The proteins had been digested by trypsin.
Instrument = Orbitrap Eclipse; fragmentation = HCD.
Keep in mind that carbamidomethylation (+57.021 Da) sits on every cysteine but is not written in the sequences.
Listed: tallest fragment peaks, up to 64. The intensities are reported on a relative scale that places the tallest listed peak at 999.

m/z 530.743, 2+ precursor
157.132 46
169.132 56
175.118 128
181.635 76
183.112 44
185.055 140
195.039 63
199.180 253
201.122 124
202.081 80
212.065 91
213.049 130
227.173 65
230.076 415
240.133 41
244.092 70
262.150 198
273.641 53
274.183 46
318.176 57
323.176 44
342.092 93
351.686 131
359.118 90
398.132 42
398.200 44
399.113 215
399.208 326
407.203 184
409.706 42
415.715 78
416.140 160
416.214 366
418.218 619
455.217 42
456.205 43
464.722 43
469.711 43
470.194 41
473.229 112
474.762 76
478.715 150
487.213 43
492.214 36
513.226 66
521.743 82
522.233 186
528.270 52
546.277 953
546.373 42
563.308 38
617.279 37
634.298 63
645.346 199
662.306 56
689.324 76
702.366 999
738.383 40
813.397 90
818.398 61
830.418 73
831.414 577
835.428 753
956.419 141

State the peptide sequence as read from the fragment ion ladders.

The 2+ precursor ion, m/z 530.743, has neutral mass 1059.471 Da.

y series, read from the C-terminus, starting from water plus a proton (19.018):
y1 175.118: +156.100 = R
y2 262.150: +87.032 = S
y3 399.208: +137.058 = H
y4 546.277: +147.069 = F
y5 645.346: +99.069 = V
y6 702.366: +57.020 = G
y7 831.414: +129.048 = E
Interval from the last y ion to the full peptide (MH+): 229.06 = a mass that would fit D + N

b series | from N-terminus | start H+ (1.007):
b2 230.076: +229.069 = a mass that would fit D + N
b3 359.118: +129.042 = E
b4 416.140: +57.022 = G

Putting the steps together: [229.069 Da]EGVFHSR. This is not a full sequence.

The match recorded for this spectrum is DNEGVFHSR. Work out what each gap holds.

The gap of 229.069 is DN, calculated 229.070.
The peptide's calculated mass is 1059.473 Da.

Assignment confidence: high
Fragment assignments:
ion	m/z
y1	175.118
y2	262.150
y3	399.208
y4	546.277
y4^2	273.641
y5	645.346
y5^2	323.176
y6	702.366
y6^2	351.686
y7	831.414
y8^2	473.229
b2	230.076
b3	359.118
b4	416.140
y4-H2O	528.270
y7-H2O	813.397
y7-H2O^2	407.203
b2-H2O	212.065
b2-NH3	213.049
b3-NH3	342.092
b4-H2O	398.132
b4-NH3	399.113
a2	202.081
precursor-H2O^2	521.743
precursor-NH3^2	522.233
internal-NE	244.092